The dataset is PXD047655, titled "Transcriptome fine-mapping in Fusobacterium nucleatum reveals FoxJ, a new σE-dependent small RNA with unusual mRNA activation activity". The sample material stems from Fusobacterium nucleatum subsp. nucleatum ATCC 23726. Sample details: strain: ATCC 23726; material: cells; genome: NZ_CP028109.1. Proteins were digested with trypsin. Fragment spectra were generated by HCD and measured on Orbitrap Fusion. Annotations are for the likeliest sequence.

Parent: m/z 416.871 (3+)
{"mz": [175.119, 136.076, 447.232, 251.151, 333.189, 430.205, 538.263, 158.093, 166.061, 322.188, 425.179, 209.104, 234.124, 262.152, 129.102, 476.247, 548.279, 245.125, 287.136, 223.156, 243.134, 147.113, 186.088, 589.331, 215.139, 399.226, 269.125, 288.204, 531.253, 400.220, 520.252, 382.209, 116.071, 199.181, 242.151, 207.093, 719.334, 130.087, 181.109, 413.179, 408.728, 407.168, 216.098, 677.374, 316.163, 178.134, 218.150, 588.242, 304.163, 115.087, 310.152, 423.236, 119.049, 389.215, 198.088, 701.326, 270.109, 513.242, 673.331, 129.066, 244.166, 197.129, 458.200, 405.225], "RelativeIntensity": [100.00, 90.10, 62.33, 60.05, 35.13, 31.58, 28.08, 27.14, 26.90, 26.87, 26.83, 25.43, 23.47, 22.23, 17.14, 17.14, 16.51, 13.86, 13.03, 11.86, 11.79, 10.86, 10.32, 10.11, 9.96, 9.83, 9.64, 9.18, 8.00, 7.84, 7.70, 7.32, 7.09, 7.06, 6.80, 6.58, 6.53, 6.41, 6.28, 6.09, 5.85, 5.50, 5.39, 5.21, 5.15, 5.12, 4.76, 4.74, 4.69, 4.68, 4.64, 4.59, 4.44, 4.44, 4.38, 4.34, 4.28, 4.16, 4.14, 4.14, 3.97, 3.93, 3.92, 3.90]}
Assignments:
ion	m/z
y1 +R	175.119
y2 +S	262.152
y3 +A	333.189
y4 +N	447.232
y5 +T	548.279
b2 +IH	251.151
b3 +A	322.188
b4 +T	423.236
b5 +D	538.263
b6 +Y	701.326
y1-NH3	158.093
y2-NH3	245.125
y3-NH3	316.163
y4-NH3	430.205
y5-NH3	531.253
b4-H2O	405.225
b5-H2O	520.252
a2	223.156
a6	673.331
int(HA-CO)	181.109
int(NA)	186.088
int(TN-H2O)	198.088
int(HA)	209.104
int(TN)	216.098
int(TNA-H2O)	269.125
int(TNA)	287.136
int(HAT)	310.152
int(HATD)	425.179
Imm-Y	136.076
Match: IHATDYTNASR (0.99)
Mods: none | Monoisotopic mass: 1247.5895 Da | Share of listed intensity explained: 70% | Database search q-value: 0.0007 | Protein's organism: Fusobacterium nucleatum | Precursor neutral mass: 1247.591 Da | Order not fixed by the main ion series: I1-H2